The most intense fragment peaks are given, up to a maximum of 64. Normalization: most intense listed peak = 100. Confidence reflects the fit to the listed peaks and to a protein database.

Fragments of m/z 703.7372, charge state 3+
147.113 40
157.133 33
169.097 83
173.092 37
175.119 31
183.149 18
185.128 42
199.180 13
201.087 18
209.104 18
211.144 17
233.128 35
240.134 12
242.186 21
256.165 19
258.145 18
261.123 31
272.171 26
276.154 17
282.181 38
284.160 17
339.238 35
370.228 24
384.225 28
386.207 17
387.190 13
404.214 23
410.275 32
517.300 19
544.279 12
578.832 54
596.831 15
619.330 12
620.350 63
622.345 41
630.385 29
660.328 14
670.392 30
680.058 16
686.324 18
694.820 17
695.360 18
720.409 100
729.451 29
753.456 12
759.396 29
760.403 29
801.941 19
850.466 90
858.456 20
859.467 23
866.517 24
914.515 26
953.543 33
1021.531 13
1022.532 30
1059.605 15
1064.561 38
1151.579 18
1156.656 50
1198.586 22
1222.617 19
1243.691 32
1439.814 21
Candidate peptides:
1. APLKPYPVSPSDKVLIQEK (0.99)
Chemical formula: C98H161N23O28 | Monoisotopic mass: 2108.1881 Da | Error: +0.8 ppm | Intensity explained: 62% | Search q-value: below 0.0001 | Protein's organism: Homo sapiens | Residues the ladder does not order: S11-K13
Fragment matches: {"147.113": "y1", "169.097": "b2", "183.149": "int(PL-CO)", "211.144": "int(PL)", "233.128": "int(PY-CO)", "242.186": "int(LK)", "258.145": "y2-H2O", "261.123": "int(PY)", "276.154": "y2", "282.181": "b3", "284.160": "int(PVS)", "339.238": "int(PLK)", "384.225": "b7²⁺", "386.207": "y3-H2O", "387.190": "y3-NH3", "404.214": "y3", "410.275": "b4", "517.300": "y4", "544.279": "int(PYPVS)", "578.832": "y10²⁺", "622.345": "y11²⁺", "630.385": "y5", "670.392": "b6", "680.058": "y18³⁺", "720.409": "y13²⁺", "729.451": "y6", "801.941": "y14²⁺", "850.466": "y15²⁺", "866.517": "b8", "914.515": "y16²⁺", "953.543": "b9", "1059.605": "y9", "1156.656": "y10", "1243.691": "y11", "1439.814": "y13"}
Probably mixed in: ALAEYVVQQEGAK, charge 2, m/z 703.37; its peaks: b2 185.128, b3 256.165, y6 660.328, y7 759.396, y9 1021.531

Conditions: Species listed for the study: Homo sapiens and Mus musculus. The protein sample was treated with trypsin for digestion. Instrument = Q Exactive.